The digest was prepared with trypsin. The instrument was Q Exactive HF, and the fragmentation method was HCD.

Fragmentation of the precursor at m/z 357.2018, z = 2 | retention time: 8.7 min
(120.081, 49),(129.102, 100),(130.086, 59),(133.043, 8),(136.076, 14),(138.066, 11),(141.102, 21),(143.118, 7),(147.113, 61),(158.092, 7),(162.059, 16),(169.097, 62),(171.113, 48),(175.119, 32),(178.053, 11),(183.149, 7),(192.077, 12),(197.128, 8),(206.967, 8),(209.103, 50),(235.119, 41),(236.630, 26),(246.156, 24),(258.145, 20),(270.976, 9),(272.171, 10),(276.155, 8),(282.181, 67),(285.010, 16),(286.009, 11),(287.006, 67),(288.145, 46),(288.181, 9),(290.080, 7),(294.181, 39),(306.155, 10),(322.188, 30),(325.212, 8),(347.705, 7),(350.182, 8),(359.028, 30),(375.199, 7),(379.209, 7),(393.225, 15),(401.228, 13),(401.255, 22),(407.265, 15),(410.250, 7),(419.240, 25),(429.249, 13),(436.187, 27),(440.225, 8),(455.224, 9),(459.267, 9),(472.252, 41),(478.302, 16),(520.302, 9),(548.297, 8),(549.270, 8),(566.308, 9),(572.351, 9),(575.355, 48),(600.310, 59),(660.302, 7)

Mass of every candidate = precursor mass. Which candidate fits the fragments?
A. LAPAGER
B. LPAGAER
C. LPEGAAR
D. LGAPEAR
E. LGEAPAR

D (LGAPEAR).

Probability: 99%
Marked peaks: [(175.12, "y1"), (246.16, "y2"), (375.20, "y3"), (472.25, "y4"), (236.63, "y4^2+"), (600.31, "y6"), (171.11, "b2"), (158.09, "y1-17"), (455.22, "y4-17"), (143.12, "a2")]